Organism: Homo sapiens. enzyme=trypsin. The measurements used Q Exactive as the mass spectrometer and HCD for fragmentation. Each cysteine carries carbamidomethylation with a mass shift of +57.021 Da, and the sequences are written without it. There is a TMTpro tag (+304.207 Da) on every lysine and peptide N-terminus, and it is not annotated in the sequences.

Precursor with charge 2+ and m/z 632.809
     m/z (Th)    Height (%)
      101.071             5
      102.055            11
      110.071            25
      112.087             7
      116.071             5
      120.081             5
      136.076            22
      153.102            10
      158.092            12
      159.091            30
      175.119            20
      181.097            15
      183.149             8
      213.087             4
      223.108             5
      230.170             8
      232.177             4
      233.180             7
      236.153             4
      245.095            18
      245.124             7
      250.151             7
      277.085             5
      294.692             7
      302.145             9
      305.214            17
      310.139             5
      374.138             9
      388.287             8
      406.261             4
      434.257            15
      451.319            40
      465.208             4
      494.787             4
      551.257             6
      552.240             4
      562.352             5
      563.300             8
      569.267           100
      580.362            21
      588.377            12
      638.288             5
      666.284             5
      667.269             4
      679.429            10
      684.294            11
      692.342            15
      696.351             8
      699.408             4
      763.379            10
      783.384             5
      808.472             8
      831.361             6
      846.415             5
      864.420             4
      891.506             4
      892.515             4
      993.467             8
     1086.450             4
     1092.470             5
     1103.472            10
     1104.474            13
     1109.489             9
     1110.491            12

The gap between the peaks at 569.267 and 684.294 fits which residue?
A difference of 115.027 is observed; it matches asparagine (N) with deamidation, residue mass 115.027.

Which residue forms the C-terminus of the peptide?
It is arginine (R).

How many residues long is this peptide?
The peptide is 8 residues long.

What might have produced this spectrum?
#1 EFN[+0.9840]SYGSR (prob. 99%)

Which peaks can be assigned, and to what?
175.119 y1; 569.267 y5; 684.294 y6; 831.361 y7; 434.257 b1; 696.351 b3; 783.384 b4; 158.092 y1-NH3; 245.124 y2-NH3; 302.145 y3-NH3; 465.208 y4-NH3; 551.257 y5-H2O; 552.240 y5-NH3; 666.284 y6-H2O; 667.269 y6-NH3; 406.261 a1; 102.055 Imm-E; 112.087 Imm-R-NH3; 120.081 Imm-F; 136.076 Imm-Y; 305.214 cleaved tag